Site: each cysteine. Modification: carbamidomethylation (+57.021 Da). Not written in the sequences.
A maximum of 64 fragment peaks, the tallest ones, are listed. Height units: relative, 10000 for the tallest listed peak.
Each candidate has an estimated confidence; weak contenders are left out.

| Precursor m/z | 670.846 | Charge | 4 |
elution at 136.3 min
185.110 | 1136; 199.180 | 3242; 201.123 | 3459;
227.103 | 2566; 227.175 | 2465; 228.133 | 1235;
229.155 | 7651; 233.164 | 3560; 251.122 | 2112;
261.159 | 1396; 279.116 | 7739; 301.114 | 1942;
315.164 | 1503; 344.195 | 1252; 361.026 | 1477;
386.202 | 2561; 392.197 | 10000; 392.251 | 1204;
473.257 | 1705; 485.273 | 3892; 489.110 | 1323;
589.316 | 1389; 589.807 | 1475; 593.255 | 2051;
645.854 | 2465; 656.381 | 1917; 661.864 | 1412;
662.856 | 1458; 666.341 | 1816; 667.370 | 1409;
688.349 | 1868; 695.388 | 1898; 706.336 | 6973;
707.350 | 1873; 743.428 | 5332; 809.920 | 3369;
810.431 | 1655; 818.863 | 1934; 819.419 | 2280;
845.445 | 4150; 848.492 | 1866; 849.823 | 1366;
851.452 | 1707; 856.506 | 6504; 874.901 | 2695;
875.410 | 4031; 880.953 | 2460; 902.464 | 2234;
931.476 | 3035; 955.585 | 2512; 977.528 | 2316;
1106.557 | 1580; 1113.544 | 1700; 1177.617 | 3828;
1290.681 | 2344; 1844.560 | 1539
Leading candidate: DGKYELLTAANDVIAEEIKDLMTK (99%)
Monoisotopic mass: 2679.3677 Da | Share of listed intensity explained: 32% | Order taken from the database: D1-E5, N11-D12, I18-K24
Peak labels: 301.11 [int. AND] | 589.32 [y10++] | 593.26 [b5] | 645.85 [y11++] | 666.34 [parent-H2O++++] | 695.39 [y12++] | 706.34 [b6] | 809.92 [y14++] | 819.42 [b7] | 845.45 [y15++] | 848.49 [y7] | 880.95 [y16++] | 902.46 [b8-H2O] | 931.48 [y17++] | 977.53 [y8] | 1106.56 [y9] | 1177.62 [y10] | 1290.68 [y11]

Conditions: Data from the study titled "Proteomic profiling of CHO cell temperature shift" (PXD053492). In terms of species, the sample is from Cricetulus griseus. Sample details: strain: CHO-K1 (monoclonal antibody producing); material: cells; medium: SFM-II; treatment: temperature shift to 31 °C. The peptides come from proteins digested with trypsin. Precursors were fragmented using HCD; instrument: Orbitrap Eclipse.